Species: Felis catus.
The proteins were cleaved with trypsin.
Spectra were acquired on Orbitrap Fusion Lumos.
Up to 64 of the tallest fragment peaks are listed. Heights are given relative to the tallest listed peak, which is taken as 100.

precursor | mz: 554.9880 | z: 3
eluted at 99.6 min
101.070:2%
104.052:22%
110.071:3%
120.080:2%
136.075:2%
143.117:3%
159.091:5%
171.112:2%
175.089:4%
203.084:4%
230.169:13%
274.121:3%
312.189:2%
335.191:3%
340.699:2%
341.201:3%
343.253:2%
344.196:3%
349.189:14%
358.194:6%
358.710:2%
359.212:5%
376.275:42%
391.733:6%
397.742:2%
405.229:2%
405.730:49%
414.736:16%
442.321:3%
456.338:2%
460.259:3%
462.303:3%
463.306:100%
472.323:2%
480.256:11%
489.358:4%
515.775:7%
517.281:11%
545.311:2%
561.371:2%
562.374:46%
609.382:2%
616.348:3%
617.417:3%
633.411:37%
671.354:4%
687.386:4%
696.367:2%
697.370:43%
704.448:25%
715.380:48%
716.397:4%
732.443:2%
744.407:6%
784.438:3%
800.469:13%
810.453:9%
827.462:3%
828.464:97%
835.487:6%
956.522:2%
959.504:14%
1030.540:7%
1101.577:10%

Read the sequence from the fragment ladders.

The precursor ion (m/z 554.9880, charge 3+) has a neutral mass of 1661.942 Da.

y ions read from the C-terminal end; the starting point is water plus a proton (19.018):
y1 376.275: +357.257 = K(+229.16)
y2 463.306: +87.031 = S
y3 562.374: +99.068 = V
y4 633.411: +71.037 = A
y5 704.448: +71.037 = A
y6 835.487: +131.039 = M
Delta mass, final y ion to intact peptide (MH+): 827.46 = a gap (residues unknown)

For the b series, read from the N-terminus and start from a proton (1.007):
b1 359.212: +358.205 = E with the terminal +229.16
b2 460.259: +101.047 = T
b3 517.281: +57.022 = G
b5 715.380: +198.099 = a gap that may be P + T (this step gives no order)
b6 828.464: +113.084 = L/I
b7 959.504: +131.040 = M
b8 1030.540: +71.036 = A
b9 1101.577: +71.037 = A
From the last b ion up to MH+ less water: 543.36 = a gap (residues unknown)

What the steps support is (tmt)-ETG{198.099}LMAAVSK(tmt); they leave the rest open. Read L as L or I.

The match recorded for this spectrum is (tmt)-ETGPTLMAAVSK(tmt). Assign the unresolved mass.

The gap of 198.099 is PT, calculated 198.100.
Peptide mass: 1661.943 Da (calculated).

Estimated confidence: high, 99%
Peak labels: imm M = 104.052 | AV-CO internal = 143.117 | AV internal = 171.112 | MA-CO internal = 175.089 | MA internal = 203.084 | whole tag = 230.169 | MAA internal = 274.121 | PTL internal = 312.189 | b1+ = 359.212 | y1+ = 376.275 | b2+ = 460.259 | y2+ = 463.306 | b3+ = 517.281 | y3+ = 562.374 | y4+ = 633.411 | a5+ = 687.386 | b5-H2O+ = 697.370 | y5+ = 704.448 | b5+ = 715.380 | a6+ = 800.469 | b6-H2O+ = 810.453 | b6+ = 828.464 | y6+ = 835.487 | b7+ = 959.504 | b8+ = 1030.540 | b9+ = 1101.577